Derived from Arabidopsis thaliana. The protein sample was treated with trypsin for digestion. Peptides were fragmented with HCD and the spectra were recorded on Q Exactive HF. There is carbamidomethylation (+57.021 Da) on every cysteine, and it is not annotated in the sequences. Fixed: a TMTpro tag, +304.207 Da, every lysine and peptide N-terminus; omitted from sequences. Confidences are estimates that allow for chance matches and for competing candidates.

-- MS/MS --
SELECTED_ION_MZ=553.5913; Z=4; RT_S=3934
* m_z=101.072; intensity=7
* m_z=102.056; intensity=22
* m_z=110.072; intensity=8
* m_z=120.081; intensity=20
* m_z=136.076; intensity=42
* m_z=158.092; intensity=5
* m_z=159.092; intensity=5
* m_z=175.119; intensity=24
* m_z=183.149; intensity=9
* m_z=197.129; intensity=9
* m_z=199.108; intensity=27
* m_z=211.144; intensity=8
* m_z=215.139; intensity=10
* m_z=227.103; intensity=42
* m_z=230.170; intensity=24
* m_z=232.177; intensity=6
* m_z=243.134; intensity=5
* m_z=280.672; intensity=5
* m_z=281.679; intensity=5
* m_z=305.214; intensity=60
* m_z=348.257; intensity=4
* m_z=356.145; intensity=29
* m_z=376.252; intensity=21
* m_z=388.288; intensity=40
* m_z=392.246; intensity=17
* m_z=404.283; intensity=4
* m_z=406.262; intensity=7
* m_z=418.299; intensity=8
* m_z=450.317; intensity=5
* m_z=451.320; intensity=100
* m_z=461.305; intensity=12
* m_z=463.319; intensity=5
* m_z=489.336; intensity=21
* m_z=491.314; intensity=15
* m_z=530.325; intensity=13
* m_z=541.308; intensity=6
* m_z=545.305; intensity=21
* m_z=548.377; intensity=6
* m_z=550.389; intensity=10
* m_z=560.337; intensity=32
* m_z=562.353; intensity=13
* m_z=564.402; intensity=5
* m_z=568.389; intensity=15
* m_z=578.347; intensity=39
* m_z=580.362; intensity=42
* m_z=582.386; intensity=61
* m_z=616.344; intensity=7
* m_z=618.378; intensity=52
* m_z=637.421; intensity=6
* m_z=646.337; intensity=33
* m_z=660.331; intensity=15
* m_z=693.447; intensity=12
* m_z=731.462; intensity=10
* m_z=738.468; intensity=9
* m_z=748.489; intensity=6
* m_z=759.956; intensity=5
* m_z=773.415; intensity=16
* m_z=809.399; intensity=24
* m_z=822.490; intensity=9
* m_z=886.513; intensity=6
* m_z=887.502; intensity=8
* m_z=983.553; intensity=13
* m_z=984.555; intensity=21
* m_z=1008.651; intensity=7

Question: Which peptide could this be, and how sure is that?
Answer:
1. ALEIKPEELEK (firm, 99%)

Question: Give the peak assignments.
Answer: {"102.056": "immonium E", "281.679": "y2-H2O++", "305.214": "cleaved tag", "348.257": "a1", "356.145": "int(PEE)", "376.252": "b1", "451.320": "y1", "489.336": "b2", "562.353": "y2-H2O", "580.362": "y2", "582.386": "b5++", "618.378": "b3", "693.447": "y3", "731.462": "b4", "759.956": "b8++", "822.490": "y4"}
Likely co-fragmented peptide: SVSPPLIDLQER, 3+, precursor 553.32. Ions: y1 175.119, b2 491.314, y4 545.305, b3 578.347, y5 660.331, y6 773.415, y8 983.553